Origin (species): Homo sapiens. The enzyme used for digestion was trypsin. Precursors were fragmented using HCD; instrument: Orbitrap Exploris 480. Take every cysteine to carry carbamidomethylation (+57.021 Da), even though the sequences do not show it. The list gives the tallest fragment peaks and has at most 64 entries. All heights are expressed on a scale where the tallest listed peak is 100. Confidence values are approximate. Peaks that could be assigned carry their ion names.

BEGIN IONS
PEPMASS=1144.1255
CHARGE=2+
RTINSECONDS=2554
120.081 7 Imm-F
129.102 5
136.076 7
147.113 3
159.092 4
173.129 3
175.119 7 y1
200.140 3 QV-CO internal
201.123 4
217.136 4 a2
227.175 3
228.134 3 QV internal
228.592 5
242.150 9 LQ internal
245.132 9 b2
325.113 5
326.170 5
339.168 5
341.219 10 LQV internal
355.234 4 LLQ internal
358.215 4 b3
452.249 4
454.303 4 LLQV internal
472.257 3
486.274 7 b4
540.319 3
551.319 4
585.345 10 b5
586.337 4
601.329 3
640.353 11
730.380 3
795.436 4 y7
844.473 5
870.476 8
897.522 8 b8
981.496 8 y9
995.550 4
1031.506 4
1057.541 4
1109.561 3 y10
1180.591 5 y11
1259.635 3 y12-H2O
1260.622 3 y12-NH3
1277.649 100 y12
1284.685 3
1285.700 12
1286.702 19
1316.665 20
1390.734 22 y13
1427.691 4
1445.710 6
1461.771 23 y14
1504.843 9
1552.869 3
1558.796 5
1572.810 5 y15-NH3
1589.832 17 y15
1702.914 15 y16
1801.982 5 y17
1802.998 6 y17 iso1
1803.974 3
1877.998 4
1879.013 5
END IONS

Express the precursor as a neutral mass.
Multiplying (m/z − 1.00728) by 2 gives a neutral mass of 2286.236 Da.

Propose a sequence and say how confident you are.
1) MLLQVLQALPAQGESFTTLAR (99%)
Further peaks fit a co-eluting peptide: LLCETLLEPGCQLESLWVK (2+, m/z 1144.59): y1 147.113, b2 227.175, b6 730.380, y11 1316.665, y12 1445.710, y13 1558.796